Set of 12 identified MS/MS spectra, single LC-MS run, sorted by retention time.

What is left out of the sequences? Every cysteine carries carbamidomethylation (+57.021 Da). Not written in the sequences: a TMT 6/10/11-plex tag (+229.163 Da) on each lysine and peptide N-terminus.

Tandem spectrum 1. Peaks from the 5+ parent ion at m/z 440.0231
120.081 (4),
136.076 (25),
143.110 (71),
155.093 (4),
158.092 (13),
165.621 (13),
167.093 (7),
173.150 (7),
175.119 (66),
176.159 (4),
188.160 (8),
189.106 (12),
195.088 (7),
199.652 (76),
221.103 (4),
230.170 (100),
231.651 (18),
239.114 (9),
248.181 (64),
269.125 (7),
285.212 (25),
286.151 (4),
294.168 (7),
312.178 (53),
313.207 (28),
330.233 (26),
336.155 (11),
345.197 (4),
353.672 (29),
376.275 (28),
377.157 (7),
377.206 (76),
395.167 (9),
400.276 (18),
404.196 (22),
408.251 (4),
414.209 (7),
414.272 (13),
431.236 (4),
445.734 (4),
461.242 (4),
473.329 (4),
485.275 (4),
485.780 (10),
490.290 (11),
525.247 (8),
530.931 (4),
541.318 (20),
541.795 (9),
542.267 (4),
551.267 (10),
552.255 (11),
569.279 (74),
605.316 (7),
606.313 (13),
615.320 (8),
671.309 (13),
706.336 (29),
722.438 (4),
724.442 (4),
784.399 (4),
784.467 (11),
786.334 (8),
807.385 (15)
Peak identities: 230.170 tag ion | 377.206 b1 | 569.279 y4 | 175.119 y1 | 312.178 y2 | 353.672 y5²⁺ | 706.336 y5 | 404.196 y6²⁺ | 541.318 b3-CH4SO | 807.385 y6 | 158.092 y1-NH3 | 490.290 b2 | 552.255 y4-NH3 | 551.267 y4-H2O | 395.167 internal-HQE | 294.168 y2-H2O | 377.157 internal-HQE-H2O | 605.316 b3 | 414.209 internal-ERQ | 530.931 y12³⁺ | 445.734 b5²⁺ | 542.267 internal-ERQQ
Top hit: M(ox)IDERQQELTHQEHR selected as M+1, probability 99%

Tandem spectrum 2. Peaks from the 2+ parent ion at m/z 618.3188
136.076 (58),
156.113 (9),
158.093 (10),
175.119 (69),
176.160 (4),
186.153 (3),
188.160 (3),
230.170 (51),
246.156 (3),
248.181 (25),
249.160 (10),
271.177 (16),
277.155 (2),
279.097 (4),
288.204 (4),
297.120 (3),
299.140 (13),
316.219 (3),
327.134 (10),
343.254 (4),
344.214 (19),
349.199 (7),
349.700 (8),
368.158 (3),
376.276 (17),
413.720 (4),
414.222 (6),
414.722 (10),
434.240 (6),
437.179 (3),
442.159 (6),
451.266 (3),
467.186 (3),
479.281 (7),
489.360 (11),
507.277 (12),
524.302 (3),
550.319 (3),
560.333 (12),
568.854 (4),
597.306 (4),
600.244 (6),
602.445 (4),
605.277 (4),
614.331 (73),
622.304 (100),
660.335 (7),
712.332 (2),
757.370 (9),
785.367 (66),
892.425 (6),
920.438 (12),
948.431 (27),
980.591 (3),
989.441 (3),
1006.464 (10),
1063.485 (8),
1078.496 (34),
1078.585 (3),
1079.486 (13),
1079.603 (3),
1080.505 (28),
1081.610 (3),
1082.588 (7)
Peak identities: 622.304 b3 | 614.331 y4 | 175.119 y1 | 785.367 b4 | 136.076 imm Y | 230.170 tag ion | 948.431 b5 | 344.214 b1 | 271.177 y2-NH3 | 299.140 internal-YY-CO | 920.438 a5 | 507.277 b2 | 249.160 internal-YI-CO | 158.093 y1-NH3 | 327.134 internal-YY | 757.370 a4 | 479.281 a2 | 892.425 y6 | 434.240 y3-NH3 | 442.159 internal-YDY | 288.204 y2 | 279.097 internal-YD | 605.277 b3-NH3 | 597.306 y4-NH3 | 316.219 a1 | 451.266 y3 | 712.332 y5-NH3 | 277.155 internal-YI
Top hit: NYDYYIR, probability 99%

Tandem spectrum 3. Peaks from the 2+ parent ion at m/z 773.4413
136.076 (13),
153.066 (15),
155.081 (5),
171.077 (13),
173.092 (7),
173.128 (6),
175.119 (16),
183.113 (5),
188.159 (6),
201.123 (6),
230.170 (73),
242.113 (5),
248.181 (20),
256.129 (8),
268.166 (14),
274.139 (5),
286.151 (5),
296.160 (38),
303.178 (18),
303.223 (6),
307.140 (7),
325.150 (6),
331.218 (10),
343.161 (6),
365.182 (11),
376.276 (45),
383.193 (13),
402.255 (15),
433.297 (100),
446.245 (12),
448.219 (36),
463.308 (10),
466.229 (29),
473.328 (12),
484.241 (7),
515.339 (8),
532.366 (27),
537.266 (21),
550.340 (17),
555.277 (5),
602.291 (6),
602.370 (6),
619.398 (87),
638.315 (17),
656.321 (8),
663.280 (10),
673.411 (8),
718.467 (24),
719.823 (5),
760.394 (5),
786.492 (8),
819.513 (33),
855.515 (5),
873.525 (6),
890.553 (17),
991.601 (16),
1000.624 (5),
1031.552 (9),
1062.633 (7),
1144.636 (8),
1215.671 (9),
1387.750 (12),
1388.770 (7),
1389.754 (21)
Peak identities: 230.170 tag ion | 303.178 y2 | 175.119 y1 | 402.255 b2 | 331.218 b1 | 1215.671 y12 | 1031.552 y10 | 673.411 b5 | 786.492 b6 | 1144.636 y11 | 515.339 b3 | 873.525 b7 | 602.370 b4 | 303.223 a1 | 286.151 y2-NH3 | 855.515 b7-H2O | 760.394 y7
Top hit: TALSALSLGAEQR, probability 90%

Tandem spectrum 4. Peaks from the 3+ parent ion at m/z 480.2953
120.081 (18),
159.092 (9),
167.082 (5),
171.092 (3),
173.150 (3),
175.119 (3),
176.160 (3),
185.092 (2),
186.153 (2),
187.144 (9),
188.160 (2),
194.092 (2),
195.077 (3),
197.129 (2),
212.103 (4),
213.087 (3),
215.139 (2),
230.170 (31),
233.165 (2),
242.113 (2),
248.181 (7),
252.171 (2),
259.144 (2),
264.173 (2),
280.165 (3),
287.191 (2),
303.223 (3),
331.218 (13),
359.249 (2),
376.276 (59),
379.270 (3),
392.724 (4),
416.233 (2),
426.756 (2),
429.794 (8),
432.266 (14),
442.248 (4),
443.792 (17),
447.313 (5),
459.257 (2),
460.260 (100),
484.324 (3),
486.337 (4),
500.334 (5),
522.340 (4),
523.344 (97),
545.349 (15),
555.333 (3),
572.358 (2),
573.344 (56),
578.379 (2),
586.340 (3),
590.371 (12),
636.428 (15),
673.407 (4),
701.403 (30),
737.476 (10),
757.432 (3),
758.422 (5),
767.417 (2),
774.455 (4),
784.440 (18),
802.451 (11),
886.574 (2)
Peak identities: 460.260 b2 | 523.344 y2 | 376.276 y1 | 573.344 b3 | 230.170 tag ion | 701.403 b4 | 120.081 imm F | 784.440 b5-H2O | 545.349 a3 | 636.428 y3 | 432.266 a2 | 331.218 b1 | 802.451 b5 | 737.476 y4 | 187.144 internal-TL-CO | 673.407 a4 | 774.455 a5 | 442.248 b2-H2O | 555.333 b3-H2O | 303.223 a1 | 197.129 internal-TL-H2O | 359.249 y1-NH3 | 215.139 internal-TL
Top hit: TEIQTLFK selected as M+1, probability 99%

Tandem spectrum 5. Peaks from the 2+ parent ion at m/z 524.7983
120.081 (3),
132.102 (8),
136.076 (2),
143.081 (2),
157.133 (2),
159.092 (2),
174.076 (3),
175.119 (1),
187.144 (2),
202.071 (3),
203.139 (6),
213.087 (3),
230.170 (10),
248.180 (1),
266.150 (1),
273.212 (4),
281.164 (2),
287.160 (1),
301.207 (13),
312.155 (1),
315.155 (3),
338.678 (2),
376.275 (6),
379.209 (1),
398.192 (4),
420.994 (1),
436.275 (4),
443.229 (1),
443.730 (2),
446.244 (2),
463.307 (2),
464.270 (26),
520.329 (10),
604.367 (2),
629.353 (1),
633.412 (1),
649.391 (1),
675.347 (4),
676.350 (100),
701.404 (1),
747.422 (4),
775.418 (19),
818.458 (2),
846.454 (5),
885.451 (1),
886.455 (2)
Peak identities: 676.350 b4 | 464.270 b2 | 775.418 b5 | 301.207 b1 | 230.170 tag ion | 132.102 y1 | 203.139 y2 | 846.454 b6 | 436.275 a2 | 273.212 a1 | 747.422 a5 | 213.087 internal-PD | 136.076 imm Y | 143.081 internal-AA | 818.458 a6 | 312.155 internal-PDV
Top hit: AYPDVAAL, probability 99%

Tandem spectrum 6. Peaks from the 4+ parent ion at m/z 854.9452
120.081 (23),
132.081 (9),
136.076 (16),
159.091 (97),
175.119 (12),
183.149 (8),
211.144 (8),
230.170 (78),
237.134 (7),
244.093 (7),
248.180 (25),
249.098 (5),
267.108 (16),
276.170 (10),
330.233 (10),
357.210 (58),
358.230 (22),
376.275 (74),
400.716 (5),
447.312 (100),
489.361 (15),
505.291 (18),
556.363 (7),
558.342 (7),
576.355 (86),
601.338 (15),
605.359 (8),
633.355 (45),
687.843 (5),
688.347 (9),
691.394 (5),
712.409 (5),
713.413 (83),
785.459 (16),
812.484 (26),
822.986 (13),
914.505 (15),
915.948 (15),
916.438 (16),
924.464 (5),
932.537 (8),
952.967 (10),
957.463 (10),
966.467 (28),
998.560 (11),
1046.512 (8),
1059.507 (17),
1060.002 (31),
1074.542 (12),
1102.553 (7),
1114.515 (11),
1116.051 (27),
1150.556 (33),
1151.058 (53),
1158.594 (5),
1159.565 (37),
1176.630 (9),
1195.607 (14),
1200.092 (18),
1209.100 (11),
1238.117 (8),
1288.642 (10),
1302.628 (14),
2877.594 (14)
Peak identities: 447.312 y2 | 159.091 imm W | 576.355 y3 | 713.413 y4 | 230.170 tag ion | 376.275 y1 | 357.210 y4²⁺ | 1151.058 b17-NH3²⁺ | 633.355 b3 | 1159.565 b17²⁺ | 1150.556 b17-H2O²⁺ | 1060.002 b15²⁺+i | 966.467 b14²⁺ | 1116.051 b16²⁺ | 812.484 y5 | 120.081 imm F | 358.230 b1 | 1200.092 b18-H2O²⁺ | 505.291 b2 | 1059.507 b15²⁺ | 267.108 internal-HE | 915.948 b13²⁺ | 1074.542 b7 | 1209.100 b18²⁺ | 998.560 y6 | 330.233 a1 | 957.463 b14-H2O²⁺ | 605.359 a3 | 244.093 internal-QD | 237.134 internal-VH | 558.342 y3-H2O | 249.098 internal-HE-H2O
Top hit: QFQPTQDNVEREETWLSVWVHEAK selected as M+2, probability 99%

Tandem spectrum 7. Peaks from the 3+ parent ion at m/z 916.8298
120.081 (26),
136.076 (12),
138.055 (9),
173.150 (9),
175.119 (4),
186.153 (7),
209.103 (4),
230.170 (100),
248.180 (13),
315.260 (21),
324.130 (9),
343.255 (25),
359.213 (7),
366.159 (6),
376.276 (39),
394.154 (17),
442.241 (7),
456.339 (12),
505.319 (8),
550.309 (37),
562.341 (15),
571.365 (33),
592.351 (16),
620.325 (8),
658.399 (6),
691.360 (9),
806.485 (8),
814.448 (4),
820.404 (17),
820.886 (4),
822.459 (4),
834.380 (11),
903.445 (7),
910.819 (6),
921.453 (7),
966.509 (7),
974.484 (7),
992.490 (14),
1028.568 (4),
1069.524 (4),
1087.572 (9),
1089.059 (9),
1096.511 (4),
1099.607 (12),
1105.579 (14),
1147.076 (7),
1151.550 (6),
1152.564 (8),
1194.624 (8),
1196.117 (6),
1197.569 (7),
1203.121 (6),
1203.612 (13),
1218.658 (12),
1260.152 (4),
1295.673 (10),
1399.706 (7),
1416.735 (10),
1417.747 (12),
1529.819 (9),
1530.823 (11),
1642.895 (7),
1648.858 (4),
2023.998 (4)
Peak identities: 230.170 tag ion | 376.276 y1 | 550.309 y7²⁺ | 571.365 b3 | 120.081 imm F | 343.255 b1 | 315.260 a1 | 562.341 y3 | 992.490 b7 | 1105.579 b8 | 1203.612 y19²⁺+i | 1417.747 y10+i | 1099.607 y7 | 1218.658 b9 | 456.339 b2 | 136.076 imm Y | 1530.823 y11+i | 1416.735 y10 | 1089.059 y17²⁺ | 1529.819 y11 | 1087.572 b8-H2O | 505.319 y2 | 974.484 b7-H2O | 1642.895 y12 | 1399.706 y10-NH3 | 1203.121 y19²⁺ | 910.819 precursor-NH3³⁺ | 658.399 b4 | 1028.568 y6 | 1648.858 b13
Top hit: ILDSSCSLLITTDAFYRGEK selected as M+1, probability 99%

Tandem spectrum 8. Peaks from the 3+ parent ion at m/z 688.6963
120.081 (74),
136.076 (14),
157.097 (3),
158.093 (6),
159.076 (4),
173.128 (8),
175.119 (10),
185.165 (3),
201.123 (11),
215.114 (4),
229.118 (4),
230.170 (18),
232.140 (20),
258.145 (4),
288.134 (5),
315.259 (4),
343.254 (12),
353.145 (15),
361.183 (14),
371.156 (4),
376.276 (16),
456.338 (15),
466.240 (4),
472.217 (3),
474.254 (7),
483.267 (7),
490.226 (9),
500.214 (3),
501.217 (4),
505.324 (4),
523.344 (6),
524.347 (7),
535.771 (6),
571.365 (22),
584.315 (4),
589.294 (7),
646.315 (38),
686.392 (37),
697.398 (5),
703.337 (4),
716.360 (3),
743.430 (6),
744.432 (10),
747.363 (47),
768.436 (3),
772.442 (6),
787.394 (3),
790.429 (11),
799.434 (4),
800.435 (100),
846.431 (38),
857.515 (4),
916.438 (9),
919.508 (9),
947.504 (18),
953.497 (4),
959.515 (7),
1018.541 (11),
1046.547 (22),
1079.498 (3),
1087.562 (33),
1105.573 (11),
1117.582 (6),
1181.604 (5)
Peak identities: 800.435 b5 | 120.081 imm F | 747.363 y7 | 846.431 y8 | 646.315 y6 | 686.392 b4 | 1087.562 b8-H2O | 1046.547 y10 | 571.365 b3 | 232.140 y2 | 230.170 tag ion | 947.504 b6 | 456.338 b2 | 361.183 y3 | 343.254 b1 | 201.123 internal-SI | 1018.541 b7 | 1105.573 b8 | 175.119 y1 | 919.508 a6 | 490.226 y4 | 173.128 internal-SI-CO | 959.515 y9 | 589.294 y5 | 158.093 y1-NH3 | 772.442 a5 | 1117.582 y11 | 229.118 internal-LD | 258.145 internal-VTG | 215.114 y2-NH3 | 315.259 a1 | 159.076 internal-AS | 472.217 y4-H2O | 157.097 internal-GV
Top hit: LLDDNFASIVTGVEEGR, probability 99%

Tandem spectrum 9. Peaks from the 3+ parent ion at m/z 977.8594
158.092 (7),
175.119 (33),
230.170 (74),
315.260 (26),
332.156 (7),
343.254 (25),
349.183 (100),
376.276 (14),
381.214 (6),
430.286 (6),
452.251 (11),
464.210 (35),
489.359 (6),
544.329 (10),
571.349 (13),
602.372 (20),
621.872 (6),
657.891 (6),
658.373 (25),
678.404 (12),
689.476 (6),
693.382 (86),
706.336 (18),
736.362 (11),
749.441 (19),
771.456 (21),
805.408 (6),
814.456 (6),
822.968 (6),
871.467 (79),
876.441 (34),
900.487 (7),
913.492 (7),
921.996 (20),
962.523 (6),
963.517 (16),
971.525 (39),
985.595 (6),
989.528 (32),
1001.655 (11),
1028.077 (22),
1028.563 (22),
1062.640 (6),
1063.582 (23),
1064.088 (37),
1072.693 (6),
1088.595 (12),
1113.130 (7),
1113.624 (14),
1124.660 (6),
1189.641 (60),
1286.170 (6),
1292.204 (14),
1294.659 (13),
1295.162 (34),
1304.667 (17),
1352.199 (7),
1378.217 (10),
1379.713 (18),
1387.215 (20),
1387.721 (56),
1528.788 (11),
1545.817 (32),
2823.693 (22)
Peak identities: 349.183 y3 | 693.382 b10²⁺ | 871.467 b13²⁺ | 230.170 tag ion | 1189.641 y11 | 971.525 b15²⁺ | 1064.088 b17²⁺+i | 464.210 y4 | 876.441 y8 | 1295.162 y23²⁺+i | 175.119 y1 | 989.528 y9 | 1545.817 y14 | 315.260 a1 | 658.373 b4 | 343.254 b1 | 1063.582 b17²⁺ | 1028.077 b16²⁺ | 771.456 b5 | 921.996 b14²⁺ | 706.336 y6 | 1304.667 y12 | 1113.624 b18²⁺+i | 1294.659 y23²⁺ | 571.349 b8²⁺ | 1088.595 y10 | 1528.788 y14-NH3 | 544.329 b3 | 1113.130 b18²⁺ | 158.092 y1-NH3 | 332.156 y3-NH3 | 805.408 y7 | 430.286 b2 | 985.595 b7 | 1124.660 b8-NH3 | 962.523 b15-H2O²⁺
Top hit: ISNNITLREDQLDTVLAVLEDSSR selected as M+1, probability 99%

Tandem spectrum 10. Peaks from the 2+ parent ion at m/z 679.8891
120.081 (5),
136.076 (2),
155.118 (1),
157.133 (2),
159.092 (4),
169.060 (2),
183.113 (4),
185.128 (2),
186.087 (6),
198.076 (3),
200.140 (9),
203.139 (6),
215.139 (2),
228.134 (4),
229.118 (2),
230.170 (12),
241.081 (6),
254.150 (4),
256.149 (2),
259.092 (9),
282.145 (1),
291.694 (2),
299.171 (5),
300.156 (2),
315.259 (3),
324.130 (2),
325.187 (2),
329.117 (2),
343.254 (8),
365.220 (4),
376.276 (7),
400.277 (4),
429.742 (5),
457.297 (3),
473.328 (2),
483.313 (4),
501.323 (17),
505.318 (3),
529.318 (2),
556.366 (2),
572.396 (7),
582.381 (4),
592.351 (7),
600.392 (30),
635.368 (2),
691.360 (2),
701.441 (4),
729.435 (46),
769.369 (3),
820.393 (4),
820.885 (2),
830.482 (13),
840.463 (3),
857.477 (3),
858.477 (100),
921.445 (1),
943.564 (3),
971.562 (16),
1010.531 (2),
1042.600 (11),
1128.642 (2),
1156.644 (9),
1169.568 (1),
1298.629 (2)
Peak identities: 858.477 b6 | 729.435 b5 | 600.392 b4 | 501.323 b3 | 971.562 b7 | 830.482 a6 | 230.170 tag ion | 1042.600 b8 | 200.140 internal-NL-CO | 1156.644 b9 | 259.092 internal-EE | 343.254 b1 | 572.396 a4 | 241.081 internal-EE-H2O | 186.087 internal-AN | 203.139 y2 | 299.171 y3-H2O | 701.441 a5 | 483.313 b3-H2O | 228.134 internal-NL | 400.277 b2 | 582.381 b4-H2O | 943.564 a7 | 840.463 b6-H2O | 315.259 a1 | 473.328 a3 | 185.128 y2-H2O | 229.118 internal-VE | 1128.642 a9 | 300.156 y3-NH3
Top hit: LGTVEELANLA, probability 99%

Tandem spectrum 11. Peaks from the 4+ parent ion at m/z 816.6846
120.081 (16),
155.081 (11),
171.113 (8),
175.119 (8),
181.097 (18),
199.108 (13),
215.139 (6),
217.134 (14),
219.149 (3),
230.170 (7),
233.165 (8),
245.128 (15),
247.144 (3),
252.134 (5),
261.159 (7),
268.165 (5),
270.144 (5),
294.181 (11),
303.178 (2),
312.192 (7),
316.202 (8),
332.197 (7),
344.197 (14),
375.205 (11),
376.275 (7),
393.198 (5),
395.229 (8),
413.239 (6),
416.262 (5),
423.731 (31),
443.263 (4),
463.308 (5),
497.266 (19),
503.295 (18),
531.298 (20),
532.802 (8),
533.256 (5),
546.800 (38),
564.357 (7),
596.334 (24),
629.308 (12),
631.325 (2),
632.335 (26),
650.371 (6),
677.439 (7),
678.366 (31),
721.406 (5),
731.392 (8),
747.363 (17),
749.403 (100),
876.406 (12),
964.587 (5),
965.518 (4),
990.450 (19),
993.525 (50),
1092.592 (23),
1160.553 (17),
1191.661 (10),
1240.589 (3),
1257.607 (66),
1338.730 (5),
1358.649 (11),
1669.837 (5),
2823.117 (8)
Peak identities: 749.403 b5 | 1257.607 y11 | 993.525 b7 | 678.366 b4 | 632.335 y5 | 1092.592 b8 | 531.298 b3 | 990.450 y8 | 181.097 internal-PT-H2O | 503.295 y4 | 747.363 y6 | 1160.553 y10 | 120.081 imm F | 245.128 internal-PF | 217.134 internal-PF-CO | 344.197 internal-PFV | 199.108 internal-PT | 629.308 y11²⁺ | 876.406 y7 | 155.081 internal-PG | 1358.649 y12 | 294.181 internal-PTI-H2O | 1191.661 b9 | 171.113 internal-GL | 175.119 y1 | 233.165 internal-FI-CO | 731.392 b5-H2O | 312.192 internal-PTI | 230.170 tag ion | 332.197 internal-FIA | 261.159 internal-FI | 650.371 a4 | 215.139 internal-TI | 413.239 internal-PTIT | 1669.837 y15 | 252.134 internal-APT-H2O | 268.165 internal-PGL | 270.144 internal-APT | 416.262 y3 | 1338.730 b10 | 721.406 a5 | 443.263 internal-PFVV | 219.149 internal-FV-CO | 247.144 internal-FV | 1240.589 y11-NH3 | 303.178 y2
Top hit: TAEFAPFVVFIAAPTITPGLNEDESLQR selected as M+1, probability 99%

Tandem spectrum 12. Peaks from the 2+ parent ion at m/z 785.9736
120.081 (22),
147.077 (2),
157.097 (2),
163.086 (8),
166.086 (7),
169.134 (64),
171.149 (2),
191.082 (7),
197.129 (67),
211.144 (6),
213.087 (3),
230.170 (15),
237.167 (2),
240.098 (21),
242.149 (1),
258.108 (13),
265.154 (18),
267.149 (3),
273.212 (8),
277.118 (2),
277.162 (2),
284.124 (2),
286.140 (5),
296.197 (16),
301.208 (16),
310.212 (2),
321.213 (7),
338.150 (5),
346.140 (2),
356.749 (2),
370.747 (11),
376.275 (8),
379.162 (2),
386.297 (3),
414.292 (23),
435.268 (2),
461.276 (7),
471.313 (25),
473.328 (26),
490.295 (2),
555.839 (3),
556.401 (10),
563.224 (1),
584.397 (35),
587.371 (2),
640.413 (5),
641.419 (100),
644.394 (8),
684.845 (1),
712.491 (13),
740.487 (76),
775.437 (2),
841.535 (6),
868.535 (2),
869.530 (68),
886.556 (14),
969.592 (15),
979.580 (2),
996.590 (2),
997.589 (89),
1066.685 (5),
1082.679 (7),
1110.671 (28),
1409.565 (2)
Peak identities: 641.419 b5 | 997.589 b8 | 740.487 b6 | 869.530 b7 | 197.129 internal-PV | 169.134 internal-PV-CO | 584.397 b4 | 1110.671 b9 | 471.313 b3 | 414.292 b2 | 120.081 imm F | 240.098 internal-EQ-H2O | 265.154 y2 | 296.197 internal-PVV | 301.208 b1 | 969.592 a8 | 230.170 tag ion | 258.108 internal-EQ | 712.491 a6 | 556.401 a4 | 273.212 a1 | 461.276 y4 | 166.086 y1 | 1082.679 a9 | 841.535 a7 | 211.144 internal-LP | 286.140 internal-GVE | 386.297 a2 | 979.580 b8-H2O | 157.097 internal-GV | 310.212 internal-LPV | 242.149 internal-QL
Top hit: ALGLGVEQLPVVF, probability 99%

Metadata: Sampled organism(s): Homo sapiens. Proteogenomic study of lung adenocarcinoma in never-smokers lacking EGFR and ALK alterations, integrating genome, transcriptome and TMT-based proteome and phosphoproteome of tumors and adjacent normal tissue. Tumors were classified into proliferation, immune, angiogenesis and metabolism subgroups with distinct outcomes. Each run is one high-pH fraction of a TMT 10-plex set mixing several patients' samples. Experimental condition: material: lung tissue; clinical group: never-smoker lung adenocarcinoma without EGFR or ALK alteration; extract: tryptic peptides, high-pH reversed-phase fraction, global proteome; fraction: 10. The proteins underwent trypsin digestion. Fragmentation by HCD; spectra measured on Q Exactive.